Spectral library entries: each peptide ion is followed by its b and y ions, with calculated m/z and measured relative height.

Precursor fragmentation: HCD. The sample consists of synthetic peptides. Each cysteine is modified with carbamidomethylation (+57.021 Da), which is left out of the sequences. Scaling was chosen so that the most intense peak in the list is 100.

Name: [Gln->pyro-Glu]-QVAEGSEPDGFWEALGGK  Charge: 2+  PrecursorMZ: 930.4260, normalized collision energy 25
m=147.113 h=8 <y1>, m=204.134 h=3 <y2>, m=261.156 h=25 <y3>, m=282.145 h=12 <b3>, m=374.240 h=10 <y4>, m=411.187 h=16 <b4>, m=445.277 h=7 <y5>, m=468.209 h=24 <b5>, m=555.241 h=6 <b6>, m=574.320 h=7 <y6>,
m=588.788 h=10 <y11²⁺>, m=684.284 h=3 <b7>, m=760.399 h=12 <y7>, m=789.857 h=5 <y15²⁺>, m=825.376 h=4 <y16²⁺>, m=907.467 h=4 <y8>, m=964.489 h=6 <y9>, m=1100.453 h=3 <b11>, m=1176.568 h=100 <y11>, m=1305.611 h=10 <y12>,
m=1392.643 h=4 <y13>, m=1449.664 h=5 <y14>

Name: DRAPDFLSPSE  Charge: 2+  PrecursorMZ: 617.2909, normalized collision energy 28
m=148.060 h=5 <y1>, m=235.092 h=14 <y2>, m=332.145 h=100 <y3>, m=343.172 h=2 <b3>, m=408.206 h=2 <b7²⁺>, m=419.177 h=23 <y4>, m=451.722 h=4 <b8²⁺>, m=500.248 h=2 <b9²⁺>, m=555.252 h=7 <b5>, m=702.321 h=8 <b6>,
m=815.405 h=25 <b7>, m=902.437 h=64 <b8>, m=1086.521 h=2 <b10>

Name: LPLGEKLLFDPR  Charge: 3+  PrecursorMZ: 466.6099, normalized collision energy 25
m=175.119 h=2 <y1>, m=211.144 h=10 <b2>, m=272.172 h=100 <y2>, m=324.228 h=2 <b3>, m=376.239 h=3 <b7²⁺>, m=432.781 h=2 <b8²⁺>, m=534.267 h=6 <y4>, m=537.801 h=7 <y9²⁺>, m=563.829 h=19 <b10²⁺>, m=594.343 h=10 <y10²⁺>,
m=638.387 h=3 <b6>, m=642.869 h=12 <y11²⁺>, m=647.351 h=4 <y5>, m=751.471 h=3 <b7>, m=760.435 h=1 <y6>

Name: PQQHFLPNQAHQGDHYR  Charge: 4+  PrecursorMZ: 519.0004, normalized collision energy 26
m=175.119 h=2 <y1>, m=226.119 h=2 <b2>, m=246.122 h=5 <b4²⁺>, m=319.656 h=34 <b5²⁺>, m=338.182 h=1 <y2>, m=354.177 h=2 <b3>, m=376.198 h=23 <b6²⁺>, m=388.178 h=1 <y6²⁺>, m=433.551 h=1 <b11³⁺>, m=441.538 h=29 <y11³⁺>,
m=456.707 h=4 <y7²⁺>, m=475.241 h=7 <y3>, m=476.237 h=3 <b12³⁺>, m=479.232 h=2 <y12³⁺>, m=481.746 h=1 <b8²⁺>, m=491.236 h=20 <b4>, m=492.226 h=8 <y8²⁺>, m=545.775 h=2 <b9²⁺>, m=556.255 h=3 <y9²⁺>, m=573.941 h=2 <y14³⁺>,
m=581.294 h=1 <b10²⁺>, m=613.276 h=8 <y10²⁺>, m=616.628 h=2 <y15³⁺>, m=638.305 h=14 <b5>, m=647.290 h=7 <y5>, m=649.823 h=1 <b11²⁺>, m=659.314 h=3 <y16³⁺>, m=661.803 h=100 <y11²⁺>, m=718.345 h=10 <y12²⁺>, m=751.389 h=9 <b6>,
m=775.348 h=5 <y6>, m=791.879 h=2 <y13²⁺>, m=912.407 h=3 <y7>, m=983.444 h=1 <y8>

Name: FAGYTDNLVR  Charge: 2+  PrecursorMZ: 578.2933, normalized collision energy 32
m=175.119 h=8 <y1>, m=219.113 h=27 <b2>, m=274.187 h=3 <y2>, m=276.134 h=17 <b3>, m=387.271 h=2 <y3>, m=501.314 h=20 <y4>, m=616.341 h=15 <y5>, m=717.389 h=49 <y6>, m=880.452 h=14 <y7>, m=937.474 h=100 <y8>,
m=1008.511 h=30 <y9>

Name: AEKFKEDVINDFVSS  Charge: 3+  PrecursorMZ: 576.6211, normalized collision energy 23
m=106.050 h=26 <y1>, m=193.082 h=100 <y2>, m=201.087 h=6 <b2>, m=292.150 h=3 <y3>, m=329.182 h=2 <b3>, m=474.245 h=2 <b8²⁺>, m=530.787 h=2 <b9²⁺>, m=587.809 h=2 <b10²⁺>, m=604.345 h=2 <b5>, m=645.322 h=43 <b11²⁺>,
m=718.856 h=83 <b12²⁺>, m=733.388 h=2 <b6>, m=768.391 h=90 <b13²⁺>, m=811.907 h=24 <b14²⁺>, m=947.483 h=5 <b8>, m=1060.567 h=4 <b9>

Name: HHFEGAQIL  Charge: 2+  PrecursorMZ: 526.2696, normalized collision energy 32
m=132.102 h=13 <y1>, m=245.186 h=17 <y2>, m=275.125 h=27 <b2>, m=276.122 h=5 <b4²⁺>, m=304.632 h=15 <b5²⁺>, m=340.151 h=19 <b6²⁺>, m=404.180 h=29 <b7²⁺>, m=422.194 h=9 <b3>, m=460.722 h=1 <b8²⁺>, m=551.236 h=10 <b4>,
m=608.258 h=21 <b5>, m=679.295 h=55 <b6>, m=807.353 h=100 <b7>, m=920.437 h=7 <b8>

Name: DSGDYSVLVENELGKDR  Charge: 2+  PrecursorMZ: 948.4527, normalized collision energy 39
m=175.119 h=100 <y1>, m=203.066 h=27 <b2>, m=260.088 h=31 <b3>, m=375.115 h=27 <b4>, m=475.262 h=23 <y4>, m=588.346 h=21 <y5>, m=717.389 h=21 <y6>, m=831.432 h=24 <y7>, m=960.474 h=35 <y8>, m=1059.543 h=51 <y9>,
m=1172.627 h=61 <y10>, m=1271.695 h=14 <y11>, m=1358.727 h=27 <y12>

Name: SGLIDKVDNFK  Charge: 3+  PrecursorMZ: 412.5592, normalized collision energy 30
m=145.061 h=36 <b2>, m=147.113 h=41 <y1>, m=258.145 h=17 <b3>, m=294.181 h=18 <y2>, m=375.711 h=39 <y6²⁺>, m=408.224 h=32 <y3>, m=433.224 h=72 <y7²⁺>, m=489.766 h=100 <y8²⁺>, m=523.251 h=46 <y4>, m=546.308 h=29 <y9²⁺>,
m=574.819 h=46 <y10²⁺>, m=622.320 h=73 <y5>, m=750.414 h=31 <y6>, m=865.441 h=86 <y7>, m=978.525 h=19 <y8>

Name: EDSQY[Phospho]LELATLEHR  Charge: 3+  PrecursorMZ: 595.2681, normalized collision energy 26
m=175.119 h=36 <y1>, m=245.077 h=10 <b2>, m=312.178 h=15 <y2>, m=328.180 h=16 <y5²⁺>, m=363.698 h=30 <y6²⁺>, m=420.240 h=12 <y7²⁺>, m=441.220 h=39 <y3>, m=484.762 h=10 <y8²⁺>, m=541.304 h=45 <y9²⁺>, m=554.305 h=35 <y4>,
m=655.352 h=100 <y5>, m=662.818 h=71 <y10²⁺>, m=726.389 h=52 <y6>, m=726.848 h=15 <y11²⁺>, m=770.364 h=60 <y12²⁺>, m=839.473 h=17 <y7>, m=945.324 h=30 <b7>

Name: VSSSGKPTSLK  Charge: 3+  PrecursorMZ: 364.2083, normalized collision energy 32
m=147.113 h=52 <y1>, m=187.108 h=12 <b2>, m=260.197 h=16 <y2>, m=347.229 h=21 <y3>, m=365.727 h=3 <y7²⁺>, m=409.243 h=15 <y8²⁺>, m=448.277 h=12 <y4>, m=452.759 h=14 <y9²⁺>, m=496.275 h=10 <y10²⁺>, m=545.329 h=100 <y5>,
m=673.424 h=6 <y6>, m=730.446 h=21 <y7>, m=817.478 h=21 <y8>, m=904.510 h=2 <y9>

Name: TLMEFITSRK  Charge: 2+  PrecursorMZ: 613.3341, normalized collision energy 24
m=147.113 h=11 <y1>, m=215.139 h=60 <b2>, m=303.214 h=2 <y2>, m=346.180 h=15 <b3>, m=390.246 h=10 <y3>, m=440.748 h=7 <y7²⁺>, m=475.222 h=15 <b4>, m=491.294 h=29 <y4>, m=506.268 h=100 <y8²⁺>, m=540.281 h=2 <b9²⁺>,
m=562.810 h=12 <y9²⁺>, m=604.378 h=23 <y5>, m=622.291 h=11 <b5>, m=735.375 h=5 <b6>, m=751.446 h=47 <y6>, m=836.422 h=2 <b7>, m=880.489 h=44 <y7>, m=1011.529 h=61 <y8>, m=1079.555 h=7 <b9>

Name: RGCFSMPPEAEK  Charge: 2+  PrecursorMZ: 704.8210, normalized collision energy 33
m=147.113 h=26 <y1>, m=276.155 h=15 <y2>, m=347.193 h=24 <y3>, m=370.154 h=2 <b6²⁺>, m=418.681 h=8 <b7²⁺>, m=467.207 h=2 <b8²⁺>, m=531.728 h=4 <b9²⁺>, m=567.247 h=3 <b10²⁺>, m=573.288 h=13 <y5>, m=608.261 h=13 <b5>,
m=670.341 h=49 <y6>, m=739.301 h=100 <b6>, m=801.381 h=2 <y7>, m=836.354 h=8 <b7>, m=1062.450 h=40 <b9>, m=1133.487 h=18 <b10>, m=1252.534 h=2 <y11>, m=1262.529 h=22 <b11>